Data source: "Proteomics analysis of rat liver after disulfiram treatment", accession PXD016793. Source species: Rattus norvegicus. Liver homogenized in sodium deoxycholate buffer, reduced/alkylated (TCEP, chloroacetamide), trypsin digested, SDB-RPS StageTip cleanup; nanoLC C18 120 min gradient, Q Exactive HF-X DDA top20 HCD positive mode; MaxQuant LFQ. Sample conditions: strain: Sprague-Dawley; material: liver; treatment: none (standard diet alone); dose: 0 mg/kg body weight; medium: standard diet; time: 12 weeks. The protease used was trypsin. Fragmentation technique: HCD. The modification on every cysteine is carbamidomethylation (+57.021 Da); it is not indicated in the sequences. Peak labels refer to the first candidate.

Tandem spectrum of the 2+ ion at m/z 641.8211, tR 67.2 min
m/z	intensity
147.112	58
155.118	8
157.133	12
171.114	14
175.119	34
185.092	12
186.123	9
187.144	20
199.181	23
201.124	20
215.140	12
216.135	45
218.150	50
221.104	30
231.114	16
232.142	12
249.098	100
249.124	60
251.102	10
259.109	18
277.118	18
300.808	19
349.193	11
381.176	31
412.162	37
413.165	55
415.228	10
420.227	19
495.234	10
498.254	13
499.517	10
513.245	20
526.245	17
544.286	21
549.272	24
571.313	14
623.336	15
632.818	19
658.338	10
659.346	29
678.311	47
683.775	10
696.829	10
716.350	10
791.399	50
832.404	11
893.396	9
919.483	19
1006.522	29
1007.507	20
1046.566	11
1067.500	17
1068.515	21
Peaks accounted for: 147.112 y1 +K | 218.150 y2 +A | 349.193 y3 +M | 420.227 y4 +A | 549.272 y5 +E | 678.311 y6 +E | 791.399 y7 +L | 919.483 y8 +K | 1006.522 y9 +S | 277.118 b2 +EF | 201.124 y2-NH3 | 259.109 b2-H2O | 249.124 a2 | 632.818 parent-H2O^2
Hits: {"EFSKLEEAMAK": 0.99}
Elemental formula: C56H91N13O19S
Precursor mass error: +0.1 ppm
Taxon: Rattus norvegicus
Stretches of unproven order: E1-F2